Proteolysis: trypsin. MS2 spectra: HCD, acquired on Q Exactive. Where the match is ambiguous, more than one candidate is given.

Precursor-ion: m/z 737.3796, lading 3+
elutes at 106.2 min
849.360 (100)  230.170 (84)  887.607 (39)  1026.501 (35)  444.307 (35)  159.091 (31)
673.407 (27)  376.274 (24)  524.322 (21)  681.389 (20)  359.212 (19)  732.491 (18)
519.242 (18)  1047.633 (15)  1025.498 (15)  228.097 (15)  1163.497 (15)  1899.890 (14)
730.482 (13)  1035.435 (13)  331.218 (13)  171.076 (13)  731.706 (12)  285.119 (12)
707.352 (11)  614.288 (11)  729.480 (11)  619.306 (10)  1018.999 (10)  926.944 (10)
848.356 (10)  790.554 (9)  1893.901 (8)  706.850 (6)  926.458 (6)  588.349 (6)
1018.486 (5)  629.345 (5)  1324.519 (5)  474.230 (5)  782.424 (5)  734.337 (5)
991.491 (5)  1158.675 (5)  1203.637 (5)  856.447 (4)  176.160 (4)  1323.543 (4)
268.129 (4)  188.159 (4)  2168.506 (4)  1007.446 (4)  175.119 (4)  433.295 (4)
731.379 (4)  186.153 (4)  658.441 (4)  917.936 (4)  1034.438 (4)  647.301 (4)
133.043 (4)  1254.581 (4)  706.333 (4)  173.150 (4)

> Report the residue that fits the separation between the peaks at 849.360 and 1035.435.
The two peaks differ by 186.075; this matches tryptophan (W), residue mass 186.079.

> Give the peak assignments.
  849.360 b5
  230.170 intact tag
  887.607 y4
  444.307 y4²⁺
  159.091 W immonium
  376.274 y1
  524.322 y5²⁺
  681.389 y7²⁺
  359.212 b1
  519.242 b2
  1047.633 y5
  1163.497 b7
  1035.435 b6
  331.218 a1
  731.706 precursor-NH3³⁺
  619.306 a3
  790.554 y3
  926.458 y11²⁺
  588.349 y6²⁺
  782.424 y9²⁺
  734.337 b4
  1158.675 y6-NH3
  1323.543 b8
  1007.446 a6
  731.379 precursor-H2O³⁺
  917.936 b11²⁺
  647.301 b3
  133.043 C(cam) immonium

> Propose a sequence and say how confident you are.
[+229.1629]-EC[+57.0215]QSDWQC[+57.0215]PGK[+229.1629]K[+229.1629]
Certainty: 99%

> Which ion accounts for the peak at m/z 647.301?
At m/z 647.301: b3, corresponding to the first 3 residues (ECQ), charge 1+.

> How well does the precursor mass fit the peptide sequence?
Using the theoretical m/z of 737.3816, one obtains an error of -2.7 ppm.

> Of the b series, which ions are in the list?
b1, b2, b3, b4, b5, b6, b7, b8 and b11.

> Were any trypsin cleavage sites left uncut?
Yes; the enzyme missed 1, after K11.